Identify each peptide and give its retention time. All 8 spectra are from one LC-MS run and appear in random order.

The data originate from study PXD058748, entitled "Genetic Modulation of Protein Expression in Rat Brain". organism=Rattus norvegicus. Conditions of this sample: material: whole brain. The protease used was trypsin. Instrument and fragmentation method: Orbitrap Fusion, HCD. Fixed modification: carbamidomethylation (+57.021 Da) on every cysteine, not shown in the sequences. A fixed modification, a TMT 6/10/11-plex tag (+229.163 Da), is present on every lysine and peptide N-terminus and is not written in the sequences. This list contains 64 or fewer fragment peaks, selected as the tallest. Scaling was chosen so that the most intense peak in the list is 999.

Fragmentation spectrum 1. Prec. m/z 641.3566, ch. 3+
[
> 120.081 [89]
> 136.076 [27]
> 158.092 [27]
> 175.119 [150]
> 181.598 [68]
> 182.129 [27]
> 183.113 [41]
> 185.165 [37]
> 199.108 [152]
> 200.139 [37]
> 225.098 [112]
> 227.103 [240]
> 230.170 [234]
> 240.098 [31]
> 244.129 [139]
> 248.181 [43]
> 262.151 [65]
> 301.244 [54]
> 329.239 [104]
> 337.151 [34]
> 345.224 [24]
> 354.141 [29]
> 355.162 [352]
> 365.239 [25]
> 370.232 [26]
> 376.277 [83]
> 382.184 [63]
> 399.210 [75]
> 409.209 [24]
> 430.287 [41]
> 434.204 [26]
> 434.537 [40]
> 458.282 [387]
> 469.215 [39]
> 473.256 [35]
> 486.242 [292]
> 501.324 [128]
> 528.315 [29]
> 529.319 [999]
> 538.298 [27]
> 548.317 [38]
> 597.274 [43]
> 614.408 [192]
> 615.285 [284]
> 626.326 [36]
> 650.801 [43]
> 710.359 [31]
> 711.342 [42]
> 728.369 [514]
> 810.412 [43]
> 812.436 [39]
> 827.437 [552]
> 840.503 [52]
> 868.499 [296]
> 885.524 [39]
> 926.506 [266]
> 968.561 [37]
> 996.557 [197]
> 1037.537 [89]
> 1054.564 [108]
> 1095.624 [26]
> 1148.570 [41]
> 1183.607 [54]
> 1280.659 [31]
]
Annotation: 158.09: y1-NH3, 175.12: y1, 199.11: internal PE-CO, 225.10: internal SH, 227.10: internal PE, 230.17: cleaved tag, 262.15: y2, 301.24: a1, 329.24: b1, 337.15: internal PEQ-H2O, 354.14: internal ESH, 355.16: internal PEQ, 382.18: y3-NH3, 399.21: y3, 430.29: a2, 458.28: b2, 469.22: y4-NH3, 486.24: y4, 501.32: a3, 529.32: b3, 597.27: y5-H2O, 615.29: y5, 710.36: y6-H2O, 711.34: y6-NH3, 728.37: y6, 810.41: y7-NH3, 827.44: y7, 840.50: a6, 868.50: b6, 926.51: y8, 968.56: a7, 996.56: b7, 1037.54: y9-NH3, 1054.56: y9, 1095.62: b8, 1183.61: y10, 1280.66: y11
Peptide matches:
- VEALPEQVVLESHSR	99%
Recorded at 36.4 min

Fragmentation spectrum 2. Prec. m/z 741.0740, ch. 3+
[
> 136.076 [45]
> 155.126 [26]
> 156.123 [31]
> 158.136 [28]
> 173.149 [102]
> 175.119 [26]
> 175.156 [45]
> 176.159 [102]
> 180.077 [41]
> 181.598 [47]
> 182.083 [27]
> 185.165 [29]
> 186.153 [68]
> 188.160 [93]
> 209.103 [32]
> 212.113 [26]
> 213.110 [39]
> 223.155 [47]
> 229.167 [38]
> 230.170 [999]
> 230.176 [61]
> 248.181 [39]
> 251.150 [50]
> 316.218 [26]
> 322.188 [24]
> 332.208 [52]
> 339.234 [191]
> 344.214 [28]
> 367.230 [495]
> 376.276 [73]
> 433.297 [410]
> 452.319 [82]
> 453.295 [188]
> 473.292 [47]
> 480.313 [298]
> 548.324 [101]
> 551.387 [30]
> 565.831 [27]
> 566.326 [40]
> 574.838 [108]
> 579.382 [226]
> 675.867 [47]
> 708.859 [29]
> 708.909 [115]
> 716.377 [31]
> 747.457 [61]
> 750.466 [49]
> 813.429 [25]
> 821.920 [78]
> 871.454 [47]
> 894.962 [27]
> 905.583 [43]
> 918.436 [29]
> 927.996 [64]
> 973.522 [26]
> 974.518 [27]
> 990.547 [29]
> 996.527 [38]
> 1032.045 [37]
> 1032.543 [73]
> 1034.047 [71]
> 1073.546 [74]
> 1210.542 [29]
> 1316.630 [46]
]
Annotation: 136.08: Imm-Y, 230.17: cleaved tag, 339.23: a1, 367.23: b1, 376.28: y1, 433.30: y2, 452.32: a2, 453.30: y4++, 473.29: internal DK, 480.31: b2, 548.32: y3, 551.39: a3, 565.83: y6-H2O++, 566.33: y6-NH3++, 574.84: y6++, 579.38: b3, 675.87: y8++, 716.38: internal DQDK, 821.92: y10++, 871.45: y11++, 894.96: b11++, 905.58: y4, 928.00: y12++, 1073.55: b7, 1316.63: b9
Peptide matches:
- HLVYESDQDKDGK	99%
Recorded at 20.0 min

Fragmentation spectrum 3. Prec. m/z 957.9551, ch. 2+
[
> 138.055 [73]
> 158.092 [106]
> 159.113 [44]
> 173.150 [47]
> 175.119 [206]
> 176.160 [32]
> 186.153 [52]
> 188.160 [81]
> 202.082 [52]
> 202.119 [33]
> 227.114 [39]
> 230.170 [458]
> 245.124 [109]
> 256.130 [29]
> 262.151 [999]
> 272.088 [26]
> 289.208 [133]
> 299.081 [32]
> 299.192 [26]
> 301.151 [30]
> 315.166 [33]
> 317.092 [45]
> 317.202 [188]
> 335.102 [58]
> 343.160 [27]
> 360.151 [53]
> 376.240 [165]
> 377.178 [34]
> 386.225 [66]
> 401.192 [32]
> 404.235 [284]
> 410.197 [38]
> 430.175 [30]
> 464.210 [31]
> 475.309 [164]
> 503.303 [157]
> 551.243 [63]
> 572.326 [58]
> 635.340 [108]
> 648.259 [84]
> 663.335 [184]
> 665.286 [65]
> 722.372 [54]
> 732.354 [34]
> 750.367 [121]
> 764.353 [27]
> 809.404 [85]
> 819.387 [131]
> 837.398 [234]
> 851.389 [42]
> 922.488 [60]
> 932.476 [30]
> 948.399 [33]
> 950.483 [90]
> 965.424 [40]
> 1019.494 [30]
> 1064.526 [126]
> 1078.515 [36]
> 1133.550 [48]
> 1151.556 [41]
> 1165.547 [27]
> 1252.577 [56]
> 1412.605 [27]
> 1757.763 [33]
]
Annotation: 158.09: y1-NH3, 175.12: y1, 202.08: internal NS, 230.17: cleaved tag, 245.12: y2-NH3, 262.15: y2, 289.21: a1, 301.15: internal NSV, 315.17: internal SLN, 317.09: internal CSS-H2O, 317.20: b1, 335.10: internal CSS, 360.15: y3-NH3, 376.24: a2, 377.18: y3, 386.23: b2-H2O, 404.24: b2, 464.21: y4, 475.31: a3, 503.30: b3, 551.24: y5, 635.34: a4, 648.26: y6-NH3, 663.34: b4, 665.29: y6, 722.37: a5, 732.35: b5-H2O, 750.37: b5, 764.35: y7, 809.40: a6, 819.39: b6-H2O, 837.40: b6, 851.39: y8, 922.49: a7, 932.48: b7-H2O, 948.40: y9-NH3, 950.48: b7, 965.42: y9, 1064.53: b8, 1078.52: y10, 1133.55: b9-H2O, 1151.56: b9, 1165.55: y11, 1252.58: y12, 1412.61: y13
Peptide matches:
- SSVCSSLNSVNSSDSR	99%
Recorded at 21.5 min

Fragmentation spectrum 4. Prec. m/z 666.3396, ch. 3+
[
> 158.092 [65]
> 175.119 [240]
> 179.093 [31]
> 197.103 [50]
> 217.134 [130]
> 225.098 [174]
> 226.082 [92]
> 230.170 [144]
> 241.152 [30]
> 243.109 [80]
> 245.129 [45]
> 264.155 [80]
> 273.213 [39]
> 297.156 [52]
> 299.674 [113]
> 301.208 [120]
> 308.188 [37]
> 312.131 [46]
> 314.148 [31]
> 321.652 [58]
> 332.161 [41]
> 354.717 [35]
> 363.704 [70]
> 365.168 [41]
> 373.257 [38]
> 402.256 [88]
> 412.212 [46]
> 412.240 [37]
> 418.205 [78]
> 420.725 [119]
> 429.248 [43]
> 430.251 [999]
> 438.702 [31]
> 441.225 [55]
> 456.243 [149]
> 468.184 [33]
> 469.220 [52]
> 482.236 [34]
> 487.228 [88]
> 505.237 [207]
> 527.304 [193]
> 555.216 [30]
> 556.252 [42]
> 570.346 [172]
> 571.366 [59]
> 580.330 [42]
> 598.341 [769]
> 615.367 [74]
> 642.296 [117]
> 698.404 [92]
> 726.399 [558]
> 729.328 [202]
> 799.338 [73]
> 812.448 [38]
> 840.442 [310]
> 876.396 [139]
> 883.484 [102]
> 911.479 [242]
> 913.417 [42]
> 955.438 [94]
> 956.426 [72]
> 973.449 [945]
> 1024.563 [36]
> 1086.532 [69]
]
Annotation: 158.09: y1-NH3, 175.12: y1, 197.10: internal SH-CO, 217.13: internal PF-CO, 225.10: internal SH, 230.17: cleaved tag, 243.11: internal QN, 245.13: internal PF, 273.21: a1, 297.16: internal PAQ, 301.21: b1, 312.13: internal SHS, 314.15: internal AQN, 321.65: y6++, 332.16: internal PFS, 365.17: y7++, 402.26: a2, 412.24: b2-H2O, 418.21: y4, 429.25: internal ALPF, 430.25: b2, 438.70: y8++, 469.22: internal PFSH, 482.24: internal PAQNA, 487.23: y9++, 505.24: y5, 527.30: b3, 556.25: internal PFSHS, 570.35: a4, 580.33: b4-H2O, 598.34: b4, 642.30: y6, 698.40: a5, 726.40: b5, 729.33: y7, 812.45: a6, 840.44: b6, 876.40: y8, 883.48: a7, 911.48: b7, 955.44: y9-H2O, 956.43: y9-NH3, 973.45: y9, 1024.56: b8, 1086.53: y10
Peptide matches:
- AEPAQNALPFSHSAGDR	99%
Recorded at 24.8 min

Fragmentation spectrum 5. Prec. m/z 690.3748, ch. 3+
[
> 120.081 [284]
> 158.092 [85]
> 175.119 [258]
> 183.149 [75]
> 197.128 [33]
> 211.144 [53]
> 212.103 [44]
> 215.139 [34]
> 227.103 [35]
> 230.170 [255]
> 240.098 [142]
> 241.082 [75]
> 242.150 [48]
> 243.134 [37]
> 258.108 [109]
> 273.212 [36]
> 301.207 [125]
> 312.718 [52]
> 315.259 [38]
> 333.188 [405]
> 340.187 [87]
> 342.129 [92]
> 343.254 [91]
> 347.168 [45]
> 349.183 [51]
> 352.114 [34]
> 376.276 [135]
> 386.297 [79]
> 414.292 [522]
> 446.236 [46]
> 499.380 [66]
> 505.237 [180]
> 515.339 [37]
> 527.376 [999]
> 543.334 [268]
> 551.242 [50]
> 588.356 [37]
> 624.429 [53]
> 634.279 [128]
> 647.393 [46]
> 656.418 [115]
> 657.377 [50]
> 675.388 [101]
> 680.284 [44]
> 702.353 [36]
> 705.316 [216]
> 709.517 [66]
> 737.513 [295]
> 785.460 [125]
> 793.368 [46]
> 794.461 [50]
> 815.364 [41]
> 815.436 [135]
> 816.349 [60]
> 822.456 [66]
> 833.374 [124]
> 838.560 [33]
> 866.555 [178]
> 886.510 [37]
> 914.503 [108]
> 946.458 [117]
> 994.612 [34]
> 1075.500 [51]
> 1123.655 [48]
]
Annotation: 158.09: y1-NH3, 175.12: y1, 183.15: internal LP-CO, 211.14: internal LP, 215.14: internal LE-CO, 230.17: cleaved tag, 240.10: internal EQ-H2O, 242.15: internal LQ, 243.13: internal LE, 258.11: internal EQ, 273.21: a1, 301.21: b1, 333.19: y3, 340.19: internal PLE, 386.30: a2, 414.29: b2, 499.38: a3, 505.24: y5, 527.38: b3, 624.43: b4, 634.28: y6, 705.32: y7, 709.52: a5, 737.51: b5, 815.36: y8-H2O, 816.35: y8-NH3, 833.37: y8, 838.56: a6, 866.56: b6, 946.46: y9, 994.61: b7, 1075.50: y10, 1123.66: b8
Peptide matches:
- ALLPLEQELQAEGDGTR	99%
Recorded at 51.1 min

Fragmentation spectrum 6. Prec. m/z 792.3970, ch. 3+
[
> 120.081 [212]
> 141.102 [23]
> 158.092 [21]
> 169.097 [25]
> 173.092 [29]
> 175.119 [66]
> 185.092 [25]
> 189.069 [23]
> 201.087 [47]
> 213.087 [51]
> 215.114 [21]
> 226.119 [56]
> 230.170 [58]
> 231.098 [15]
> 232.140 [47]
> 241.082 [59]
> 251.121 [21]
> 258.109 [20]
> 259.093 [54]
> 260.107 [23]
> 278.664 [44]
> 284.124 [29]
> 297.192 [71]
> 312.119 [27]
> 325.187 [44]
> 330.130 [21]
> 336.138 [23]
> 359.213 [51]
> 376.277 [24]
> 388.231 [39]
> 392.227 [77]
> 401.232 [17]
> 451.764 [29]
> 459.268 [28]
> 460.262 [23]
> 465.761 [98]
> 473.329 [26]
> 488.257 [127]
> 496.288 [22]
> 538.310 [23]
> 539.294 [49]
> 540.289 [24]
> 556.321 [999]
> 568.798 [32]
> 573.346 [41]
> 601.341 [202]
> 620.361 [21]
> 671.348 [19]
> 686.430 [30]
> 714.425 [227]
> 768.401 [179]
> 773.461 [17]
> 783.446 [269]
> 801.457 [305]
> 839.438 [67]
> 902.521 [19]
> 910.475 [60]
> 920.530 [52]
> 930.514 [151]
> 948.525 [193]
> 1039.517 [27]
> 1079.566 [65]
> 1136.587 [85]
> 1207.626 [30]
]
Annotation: 120.08: Imm-F, 141.10: internal AP-CO, 158.09: y1-NH3, 169.10: internal AP, 173.09: internal AE-CO, 175.12: y1, 185.09: internal PD-CO, 189.07: internal MG, 201.09: internal AE, 213.09: internal PD, 215.11: y2-NH3, 226.12: internal PAG, 230.17: cleaved tag, 231.10: internal EE-CO, 232.14: y2, 241.08: internal EE-H2O, 258.11: internal GAE, 259.09: internal EE, 260.11: internal MGA, 278.66: y6++, 284.12: internal APD, 312.12: internal AEE-H2O, 325.19: internal PAGV, 330.13: internal AEE, 336.14: internal FMG, 359.21: b1, 388.23: y4, 459.27: y5, 460.26: a2, 488.26: b2, 539.29: y6-NH3, 556.32: y6, 573.35: a3, 601.34: b3, 671.35: y7, 686.43: a4, 714.43: b4, 768.40: y8, 773.46: a5, 783.45: b5-H2O, 801.46: b5, 839.44: y9, 910.48: y10, 920.53: a6, 930.51: b6-H2O, 948.53: b6, 1039.52: y11, 1079.57: b7, 1136.59: b8, 1207.63: b9
Peptide matches:
- EELLSFMGAEEAAPDPAGVGR	99%
Recorded at 54.5 min

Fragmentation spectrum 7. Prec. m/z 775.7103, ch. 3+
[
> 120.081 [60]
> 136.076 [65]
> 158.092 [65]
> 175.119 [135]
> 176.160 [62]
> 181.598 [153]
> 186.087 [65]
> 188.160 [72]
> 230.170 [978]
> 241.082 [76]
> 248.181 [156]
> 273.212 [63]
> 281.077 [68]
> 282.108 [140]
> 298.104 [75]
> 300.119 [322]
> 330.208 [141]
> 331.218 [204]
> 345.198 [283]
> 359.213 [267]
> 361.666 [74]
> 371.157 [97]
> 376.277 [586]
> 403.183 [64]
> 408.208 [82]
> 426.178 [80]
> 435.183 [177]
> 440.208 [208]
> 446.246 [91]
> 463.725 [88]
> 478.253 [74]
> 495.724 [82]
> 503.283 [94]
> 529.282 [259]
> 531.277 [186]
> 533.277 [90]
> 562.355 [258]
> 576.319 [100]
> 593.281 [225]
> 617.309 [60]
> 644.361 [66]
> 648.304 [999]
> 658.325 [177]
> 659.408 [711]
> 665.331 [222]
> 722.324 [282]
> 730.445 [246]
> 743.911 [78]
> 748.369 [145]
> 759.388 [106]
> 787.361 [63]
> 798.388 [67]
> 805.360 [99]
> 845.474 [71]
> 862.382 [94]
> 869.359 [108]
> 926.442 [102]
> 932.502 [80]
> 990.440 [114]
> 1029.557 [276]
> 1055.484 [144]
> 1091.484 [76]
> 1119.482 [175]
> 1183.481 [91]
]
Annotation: 230.17: cleaved tag, 282.11: internal PSD-H2O, 300.12: internal PSD, 330.21: y3++, 331.22: b1, 371.16: internal PSDA, 376.28: y1, 478.25: b2, 529.28: b3-CH4SO, 562.36: y2, 593.28: b3, 658.33: b4-CH4SO, 659.41: y3, 722.32: b4, 730.45: y4, 805.36: b5-CH4SO, 845.47: y5, 862.38: b6-CH4SO, 869.36: b5, 932.50: y6, 990.44: b7-CH4SO, 1029.56: y7, 1119.48: b8-CH4SO, 1183.48: b8
Peptide matches:
- TM[Oxidation]DEM[Oxidation]GQEIPSDAPWK	99%
Recorded at 35.7 min

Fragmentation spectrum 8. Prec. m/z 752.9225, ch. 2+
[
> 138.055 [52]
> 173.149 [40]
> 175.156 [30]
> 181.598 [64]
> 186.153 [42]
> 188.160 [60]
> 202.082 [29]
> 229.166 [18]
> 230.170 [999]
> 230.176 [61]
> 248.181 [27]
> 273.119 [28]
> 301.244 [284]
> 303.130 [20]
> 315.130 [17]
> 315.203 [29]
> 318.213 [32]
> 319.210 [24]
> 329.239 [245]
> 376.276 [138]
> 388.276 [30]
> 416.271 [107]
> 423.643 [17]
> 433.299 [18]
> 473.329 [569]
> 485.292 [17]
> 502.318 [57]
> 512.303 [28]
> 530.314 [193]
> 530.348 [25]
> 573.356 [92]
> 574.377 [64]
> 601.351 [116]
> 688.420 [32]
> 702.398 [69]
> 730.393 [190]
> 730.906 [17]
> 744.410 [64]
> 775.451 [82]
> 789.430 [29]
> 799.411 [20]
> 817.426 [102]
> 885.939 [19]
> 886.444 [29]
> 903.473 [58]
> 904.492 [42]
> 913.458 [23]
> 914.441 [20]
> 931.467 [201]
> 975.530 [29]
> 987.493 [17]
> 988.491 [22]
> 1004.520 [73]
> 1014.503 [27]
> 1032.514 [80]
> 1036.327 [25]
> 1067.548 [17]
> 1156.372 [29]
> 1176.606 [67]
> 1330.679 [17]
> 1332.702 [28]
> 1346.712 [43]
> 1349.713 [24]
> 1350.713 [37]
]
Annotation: 202.08: internal SN, 230.17: cleaved tag, 273.12: internal SNA, 301.24: a1, 303.13: internal SNT, 315.13: internal NAE, 329.24: b1, 376.28: y1, 388.28: a2, 416.27: b2, 473.33: y2, 502.32: a3, 512.30: b3-H2O, 530.31: b3, 573.36: a4, 574.38: y3, 601.35: b4, 688.42: y4, 702.40: a5, 730.39: b5, 744.41: prec-NH3++, 775.45: y5, 789.43: a6, 799.41: b6-H2O, 817.43: b6, 903.47: a7, 904.49: y6, 913.46: b7-H2O, 914.44: b7-NH3, 931.47: b7, 975.53: y7, 1004.52: a8, 1014.50: b8-H2O, 1032.51: b8, 1176.61: y9
Peptide matches:
- VSNAESNTPK	99%
Recorded at 15.5 min